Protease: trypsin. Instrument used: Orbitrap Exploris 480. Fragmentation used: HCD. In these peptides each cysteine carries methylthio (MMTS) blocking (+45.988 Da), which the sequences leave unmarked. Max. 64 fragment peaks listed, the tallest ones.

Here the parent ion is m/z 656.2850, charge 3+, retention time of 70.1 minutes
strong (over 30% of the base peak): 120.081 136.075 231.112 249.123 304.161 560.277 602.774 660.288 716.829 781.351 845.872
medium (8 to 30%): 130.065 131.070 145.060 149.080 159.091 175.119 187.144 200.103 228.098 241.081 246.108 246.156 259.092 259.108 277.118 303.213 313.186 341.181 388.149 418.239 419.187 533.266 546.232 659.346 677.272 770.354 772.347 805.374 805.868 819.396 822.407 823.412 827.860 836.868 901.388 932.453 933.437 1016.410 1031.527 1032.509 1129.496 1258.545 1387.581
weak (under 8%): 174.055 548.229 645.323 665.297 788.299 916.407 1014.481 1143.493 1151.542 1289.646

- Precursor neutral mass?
  M = (m/z − 1.00728) × 3 = 1965.833 Da.

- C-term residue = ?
  That is arginine (R).

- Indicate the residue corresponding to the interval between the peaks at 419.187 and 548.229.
  The spacing of 129.042 matches glutamate (E), whose residue mass is 129.043.

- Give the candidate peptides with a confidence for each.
  1. EFEELDIREEEEDER: 0.99

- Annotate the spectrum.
  y2 (304.161) | y9²⁺ (602.774) | y13²⁺ (845.872) | a2 (249.123) | y12²⁺ (781.351) | imm. F (120.081) | y10²⁺ (660.288) | y11²⁺ (716.829) | y1 (175.119) | b2-H2O (259.108) | y13-H2O²⁺ (836.868) | internal EE-H2O (241.081) | internal EE (259.092) | b3-H2O (388.149) | y12-H2O²⁺ (772.347) | y8²⁺ (546.232) | y5 (677.272) | b2 (277.118) | y3 (419.187) | y4 (548.229) | y6-H2O (788.299) | b8-H2O (1014.481)